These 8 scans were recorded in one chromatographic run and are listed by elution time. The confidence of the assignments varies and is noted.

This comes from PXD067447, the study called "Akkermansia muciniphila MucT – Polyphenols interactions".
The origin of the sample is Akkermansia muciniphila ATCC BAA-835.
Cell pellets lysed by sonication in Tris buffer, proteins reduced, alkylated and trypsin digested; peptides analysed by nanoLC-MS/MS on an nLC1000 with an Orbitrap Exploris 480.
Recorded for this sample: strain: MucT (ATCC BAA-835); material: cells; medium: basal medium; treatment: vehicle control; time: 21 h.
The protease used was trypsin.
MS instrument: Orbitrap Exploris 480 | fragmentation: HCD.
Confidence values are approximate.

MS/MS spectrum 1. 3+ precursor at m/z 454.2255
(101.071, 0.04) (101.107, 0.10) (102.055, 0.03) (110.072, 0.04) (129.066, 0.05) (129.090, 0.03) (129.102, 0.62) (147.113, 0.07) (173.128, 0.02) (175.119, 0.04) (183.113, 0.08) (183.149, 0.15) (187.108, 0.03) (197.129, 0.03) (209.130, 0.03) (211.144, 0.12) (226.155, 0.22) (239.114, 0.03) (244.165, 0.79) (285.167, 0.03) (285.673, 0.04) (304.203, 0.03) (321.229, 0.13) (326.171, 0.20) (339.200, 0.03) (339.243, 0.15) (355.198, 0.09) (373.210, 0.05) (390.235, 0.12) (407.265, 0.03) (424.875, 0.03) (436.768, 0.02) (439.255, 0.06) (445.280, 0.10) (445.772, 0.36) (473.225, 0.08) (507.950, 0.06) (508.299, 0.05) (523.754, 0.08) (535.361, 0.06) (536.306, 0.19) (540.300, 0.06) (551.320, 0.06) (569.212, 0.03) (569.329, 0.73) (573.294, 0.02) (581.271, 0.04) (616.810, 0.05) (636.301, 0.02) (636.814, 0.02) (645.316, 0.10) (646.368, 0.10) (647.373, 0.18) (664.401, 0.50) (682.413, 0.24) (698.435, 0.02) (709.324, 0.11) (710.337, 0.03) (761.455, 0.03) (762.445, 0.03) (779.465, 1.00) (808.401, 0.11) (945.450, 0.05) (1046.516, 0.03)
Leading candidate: AGSVTHVQENYR
Posterior probability: 90%
Other contenders: none found
Assigned peaks: 709.324 is y5; 808.401 is y6; 645.316 is y11^2+; 473.225 is y7^2+; 523.754 is y8^2+; 945.450 is y7; 129.066 is b2; 616.810 is y10^2+; 175.119 is y1; 581.271 is y4; 110.072 is immonium H; 101.071 is a2; 1046.516 is y8; 102.055 is immonium E; 636.301 is y11-18^2+; 573.294 is y9^2+; 636.814 is y11-17^2+
Further peaks fit a co-eluting peptide: KPLPVEPK/2 at m/z 454.28, with 147.113 is y1; 226.155 is b2; 244.165 is y2; 339.243 is b3; 373.210 is y3; 535.361 is b5; 569.329 is y5; 664.401 is b6; 682.413 is y6; 761.455 is b7; 779.465 is y7

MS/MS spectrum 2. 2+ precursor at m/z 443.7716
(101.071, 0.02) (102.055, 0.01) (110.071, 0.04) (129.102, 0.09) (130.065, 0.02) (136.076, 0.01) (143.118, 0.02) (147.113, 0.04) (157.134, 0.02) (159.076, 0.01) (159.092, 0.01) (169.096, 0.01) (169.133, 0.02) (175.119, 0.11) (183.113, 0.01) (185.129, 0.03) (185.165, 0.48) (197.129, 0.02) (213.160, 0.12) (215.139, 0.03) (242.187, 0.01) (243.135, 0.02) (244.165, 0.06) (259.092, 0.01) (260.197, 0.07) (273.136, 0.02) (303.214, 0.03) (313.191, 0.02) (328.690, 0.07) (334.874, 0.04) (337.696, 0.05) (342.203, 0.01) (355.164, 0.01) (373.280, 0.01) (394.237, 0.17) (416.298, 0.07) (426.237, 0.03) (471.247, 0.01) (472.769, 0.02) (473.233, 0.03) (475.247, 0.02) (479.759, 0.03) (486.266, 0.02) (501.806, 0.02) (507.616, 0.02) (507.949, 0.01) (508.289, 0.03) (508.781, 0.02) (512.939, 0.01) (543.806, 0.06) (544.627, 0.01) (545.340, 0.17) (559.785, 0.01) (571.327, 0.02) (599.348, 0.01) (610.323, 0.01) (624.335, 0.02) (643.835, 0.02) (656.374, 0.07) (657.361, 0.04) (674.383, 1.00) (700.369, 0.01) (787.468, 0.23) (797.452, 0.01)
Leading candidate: VIEELKR
Posterior probability: 99%
Other contenders: none found
Assigned peaks: 674.383 is y5; 185.165 is a2; 787.468 is y6; 545.340 is y4; 394.237 is y6^2+; 213.160 is b2; 175.119 is y1; 328.690 is y5-18^2+; 656.374 is y5-18; 416.298 is y3; 337.696 is y5^2+; 657.361 is y5-17; 215.139 is internal IE-28; 303.214 is y2; 243.135 is internal IE; 242.187 is internal LK; 471.247 is b4; 102.055 is immonium E; 259.092 is internal EE; 342.203 is b3

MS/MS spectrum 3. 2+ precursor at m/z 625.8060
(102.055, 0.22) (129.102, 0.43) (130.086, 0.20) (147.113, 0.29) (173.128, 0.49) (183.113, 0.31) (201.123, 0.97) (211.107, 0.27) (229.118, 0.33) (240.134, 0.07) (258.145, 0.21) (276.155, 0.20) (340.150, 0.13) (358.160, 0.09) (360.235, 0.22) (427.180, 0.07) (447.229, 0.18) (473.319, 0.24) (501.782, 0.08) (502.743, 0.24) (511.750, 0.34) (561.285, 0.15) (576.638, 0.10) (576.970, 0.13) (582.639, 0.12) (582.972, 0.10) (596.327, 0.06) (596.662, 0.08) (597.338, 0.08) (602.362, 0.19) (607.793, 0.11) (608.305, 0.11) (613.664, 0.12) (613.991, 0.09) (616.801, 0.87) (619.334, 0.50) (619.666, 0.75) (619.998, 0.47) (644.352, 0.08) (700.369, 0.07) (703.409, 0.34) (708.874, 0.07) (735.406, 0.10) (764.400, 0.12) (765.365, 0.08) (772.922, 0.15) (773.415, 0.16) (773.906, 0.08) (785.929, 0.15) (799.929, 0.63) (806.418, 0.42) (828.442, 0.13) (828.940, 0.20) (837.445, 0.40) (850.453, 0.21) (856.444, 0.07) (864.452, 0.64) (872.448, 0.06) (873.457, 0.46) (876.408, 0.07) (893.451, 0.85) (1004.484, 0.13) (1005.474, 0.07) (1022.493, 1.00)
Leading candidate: EVESCTELGRK
Posterior probability: 99%
Other contenders: none found
Assigned peaks: 1022.493 is y9; 201.123 is a2; 616.801 is parent-18^2+; 893.451 is y8; 129.102 is y1-18; 806.418 is y7; 511.750 is y9^2+; 703.409 is y6; 229.118 is b2; 147.113 is y1; 211.107 is b2-18; 502.743 is y9-18^2+; 473.319 is y4; 360.235 is y3; 102.055 is a1; 130.086 is y1-17; 602.362 is y5; 447.229 is y8^2+; 561.285 is y10^2+; 340.150 is b3-18; 1004.484 is y9-18; 358.160 is b3; 1005.474 is y9-17; 427.180 is b4-18

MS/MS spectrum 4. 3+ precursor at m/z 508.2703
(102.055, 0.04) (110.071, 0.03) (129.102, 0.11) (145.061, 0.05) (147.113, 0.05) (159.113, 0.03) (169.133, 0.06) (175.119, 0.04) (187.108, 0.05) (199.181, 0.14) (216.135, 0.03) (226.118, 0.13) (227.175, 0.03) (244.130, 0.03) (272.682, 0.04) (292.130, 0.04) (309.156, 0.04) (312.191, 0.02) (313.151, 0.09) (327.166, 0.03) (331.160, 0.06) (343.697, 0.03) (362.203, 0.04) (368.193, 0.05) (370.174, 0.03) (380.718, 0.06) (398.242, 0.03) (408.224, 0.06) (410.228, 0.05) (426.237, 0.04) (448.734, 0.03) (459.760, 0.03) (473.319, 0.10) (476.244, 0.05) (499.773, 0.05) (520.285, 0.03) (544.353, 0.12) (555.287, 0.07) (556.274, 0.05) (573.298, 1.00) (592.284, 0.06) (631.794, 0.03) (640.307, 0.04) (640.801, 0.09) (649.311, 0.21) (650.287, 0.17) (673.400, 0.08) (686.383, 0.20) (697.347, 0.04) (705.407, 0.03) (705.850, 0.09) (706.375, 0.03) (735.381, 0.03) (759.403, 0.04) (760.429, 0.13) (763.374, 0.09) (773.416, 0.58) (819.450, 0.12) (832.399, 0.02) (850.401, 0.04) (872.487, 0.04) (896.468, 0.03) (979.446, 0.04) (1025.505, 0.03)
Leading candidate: SREGYGLSEAGIKR
Posterior probability: 90%
Other contenders: none found
Assigned peaks: 650.287 is b6; 760.429 is y7; 544.353 is y5; 473.319 is y4; 763.374 is b7; 673.400 is y6; 380.718 is y7^2+; 979.446 is b9; 272.682 is y5^2+; 102.055 is immonium E; 850.401 is b8; 175.119 is y1; 735.381 is a7; 832.399 is b8-18
Further peaks fit a co-eluting peptide: GSVSLPNGTGK/2 at m/z 508.77, with 145.061 is b2; 147.113 is y1; 244.130 is b3; 331.160 is b4; 362.203 is y4; 476.244 is y5; 573.298 is y6; 686.383 is y7; 773.416 is y8; 872.487 is y9

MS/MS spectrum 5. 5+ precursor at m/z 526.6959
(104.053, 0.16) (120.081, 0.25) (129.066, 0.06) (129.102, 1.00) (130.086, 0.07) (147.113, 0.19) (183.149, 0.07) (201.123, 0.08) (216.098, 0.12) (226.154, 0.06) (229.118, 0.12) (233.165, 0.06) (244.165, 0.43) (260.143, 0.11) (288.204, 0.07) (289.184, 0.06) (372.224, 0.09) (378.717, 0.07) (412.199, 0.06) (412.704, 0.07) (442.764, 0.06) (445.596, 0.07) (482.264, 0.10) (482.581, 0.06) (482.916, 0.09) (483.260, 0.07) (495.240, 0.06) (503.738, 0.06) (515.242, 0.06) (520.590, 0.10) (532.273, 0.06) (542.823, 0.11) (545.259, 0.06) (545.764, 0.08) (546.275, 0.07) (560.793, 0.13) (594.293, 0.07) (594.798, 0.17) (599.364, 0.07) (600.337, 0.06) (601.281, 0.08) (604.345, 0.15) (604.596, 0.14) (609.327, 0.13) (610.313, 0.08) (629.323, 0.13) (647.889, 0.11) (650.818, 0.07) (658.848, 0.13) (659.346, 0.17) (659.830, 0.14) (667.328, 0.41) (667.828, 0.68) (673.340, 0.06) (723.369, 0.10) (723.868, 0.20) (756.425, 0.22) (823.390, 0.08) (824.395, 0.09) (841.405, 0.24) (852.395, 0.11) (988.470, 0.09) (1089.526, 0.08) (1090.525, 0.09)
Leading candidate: TNPLHKWKDSQPLTVKPSSLPQK
Posterior probability: 85%
Other contenders: TNPLHKWKDSQPLTVKPSSLQPK, probability 5%
Assigned peaks under the best match: 129.102 is y1-18; 756.425 is y7; 147.113 is y1; 659.830 is b11-17^2+; 560.793 is b9^2+; 216.098 is b2; 542.823 is y10^2+; 647.889 is y12^2+; 372.224 is y3; 130.086 is y1-17; 599.364 is y11^2+; 378.717 is y7^2+; 442.764 is y8^2+

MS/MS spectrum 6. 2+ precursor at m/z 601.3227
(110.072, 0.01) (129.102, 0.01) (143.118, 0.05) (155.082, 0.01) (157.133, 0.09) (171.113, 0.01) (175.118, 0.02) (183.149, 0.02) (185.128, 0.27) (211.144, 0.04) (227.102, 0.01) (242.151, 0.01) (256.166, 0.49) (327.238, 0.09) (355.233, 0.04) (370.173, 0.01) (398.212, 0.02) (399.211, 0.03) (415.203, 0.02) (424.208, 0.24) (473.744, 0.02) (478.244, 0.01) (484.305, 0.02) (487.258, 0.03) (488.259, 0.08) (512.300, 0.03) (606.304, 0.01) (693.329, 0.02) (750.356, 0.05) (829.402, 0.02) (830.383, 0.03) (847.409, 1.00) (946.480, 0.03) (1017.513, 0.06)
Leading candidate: ALAVPGSQMTAR
Posterior probability: 99%
Other contenders: none found
Assigned peaks: 847.409 is y8; 256.166 is b3; 185.128 is b2; 424.208 is y8^2+; 157.133 is a2; 327.238 is a4; 1017.513 is y10; 143.118 is internal AV-28; 750.356 is y7; 355.233 is b4; 946.480 is y9; 830.383 is y8-17; 693.329 is y6; 175.118 is y1; 415.203 is y8-18^2+; 473.744 is y9^2+; 829.402 is y8-18; 478.244 is y4; 370.173 is internal PGSQ; 606.304 is y5; 171.113 is internal AV; 155.082 is internal PG

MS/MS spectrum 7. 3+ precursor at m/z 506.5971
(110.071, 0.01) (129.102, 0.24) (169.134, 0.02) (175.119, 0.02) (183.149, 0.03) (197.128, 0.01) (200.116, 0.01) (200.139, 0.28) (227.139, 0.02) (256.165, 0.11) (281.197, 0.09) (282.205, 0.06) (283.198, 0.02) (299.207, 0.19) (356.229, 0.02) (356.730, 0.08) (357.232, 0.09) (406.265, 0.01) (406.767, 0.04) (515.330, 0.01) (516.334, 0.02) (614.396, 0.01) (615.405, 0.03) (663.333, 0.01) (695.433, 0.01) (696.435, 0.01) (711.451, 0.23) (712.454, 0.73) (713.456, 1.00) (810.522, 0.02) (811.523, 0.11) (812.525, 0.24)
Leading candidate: KNYPFLEDHNIK
Posterior probability: 60%
Other contenders: none found
Assigned peaks: 129.102 is y1-18; 356.229 is y3-18; 110.071 is immonium H
Further peaks fit a co-eluting peptide: AKVPVINLR/2 at m/z 505.33, with 175.119 is y1; 200.139 is b2; 299.207 is b3; 515.330 is y4; 614.396 is y5; 711.451 is y6; 810.522 is y7

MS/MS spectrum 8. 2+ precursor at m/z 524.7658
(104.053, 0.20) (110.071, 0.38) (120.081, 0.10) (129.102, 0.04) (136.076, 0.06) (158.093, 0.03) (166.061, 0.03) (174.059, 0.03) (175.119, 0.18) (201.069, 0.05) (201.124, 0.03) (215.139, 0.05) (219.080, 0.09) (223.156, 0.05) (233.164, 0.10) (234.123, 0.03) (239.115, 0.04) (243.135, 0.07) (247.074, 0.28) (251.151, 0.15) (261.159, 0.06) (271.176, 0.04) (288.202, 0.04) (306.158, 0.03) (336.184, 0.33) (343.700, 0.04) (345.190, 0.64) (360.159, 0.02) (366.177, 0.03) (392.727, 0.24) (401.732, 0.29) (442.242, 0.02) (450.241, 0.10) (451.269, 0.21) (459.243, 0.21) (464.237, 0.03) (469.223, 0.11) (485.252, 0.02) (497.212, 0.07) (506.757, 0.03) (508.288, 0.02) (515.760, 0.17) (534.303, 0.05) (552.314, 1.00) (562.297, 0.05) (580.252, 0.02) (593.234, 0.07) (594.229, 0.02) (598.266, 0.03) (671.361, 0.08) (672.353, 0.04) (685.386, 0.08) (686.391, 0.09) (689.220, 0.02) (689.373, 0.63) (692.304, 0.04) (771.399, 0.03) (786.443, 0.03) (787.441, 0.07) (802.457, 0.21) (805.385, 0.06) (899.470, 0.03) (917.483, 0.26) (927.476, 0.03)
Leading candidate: MDLHTYLR
Posterior probability: 99%
Other contenders: none found
Assigned peaks: 552.314 is y4; 345.190 is y5^2+; 689.373 is y5; 110.071 is immonium H; 336.184 is y5-18^2+; 401.732 is y6^2+; 247.074 is b2; 917.483 is y7; 392.727 is y6-18^2+; 802.457 is y6; 459.243 is y7^2+; 451.269 is y3; 104.053 is immonium M; 175.119 is y1; 515.760 is parent-18^2+; 251.151 is internal LH; 469.223 is a4; 450.241 is y7-18^2+; 219.080 is a2; 671.361 is y5-18; 497.212 is b4; 136.076 is immonium Y; 223.156 is internal LH-28; 534.303 is y4-18; 271.176 is y2-17; 288.202 is y2; 239.115 is internal HT; 598.266 is b5; 366.177 is internal DLH; 899.470 is y7-18; 158.093 is y1-17; 580.252 is b5-18; 360.159 is b3